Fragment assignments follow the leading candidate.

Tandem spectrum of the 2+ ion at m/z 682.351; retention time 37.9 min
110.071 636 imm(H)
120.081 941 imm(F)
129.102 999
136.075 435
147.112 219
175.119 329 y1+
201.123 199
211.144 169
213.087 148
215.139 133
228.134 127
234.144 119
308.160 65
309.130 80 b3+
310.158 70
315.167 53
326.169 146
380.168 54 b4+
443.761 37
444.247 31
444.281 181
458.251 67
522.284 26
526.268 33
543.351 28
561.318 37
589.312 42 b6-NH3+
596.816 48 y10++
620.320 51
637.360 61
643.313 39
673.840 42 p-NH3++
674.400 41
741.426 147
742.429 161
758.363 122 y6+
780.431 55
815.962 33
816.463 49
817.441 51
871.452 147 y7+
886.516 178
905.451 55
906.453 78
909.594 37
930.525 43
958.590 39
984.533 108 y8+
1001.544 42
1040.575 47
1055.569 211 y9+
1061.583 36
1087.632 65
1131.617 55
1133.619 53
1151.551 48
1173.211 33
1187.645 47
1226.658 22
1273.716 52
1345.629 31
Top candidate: NGHALLAFMFSR
Conf.: 99%
Chemical formula: C62H94N18O15S
Share of listed intensity explained: 36%
Bond coverage: 6 of 11

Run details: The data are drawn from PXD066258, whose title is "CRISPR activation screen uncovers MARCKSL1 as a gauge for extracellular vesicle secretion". Origin (species): Homo sapiens. The protease used was trypsin. Fragmentation | HCD.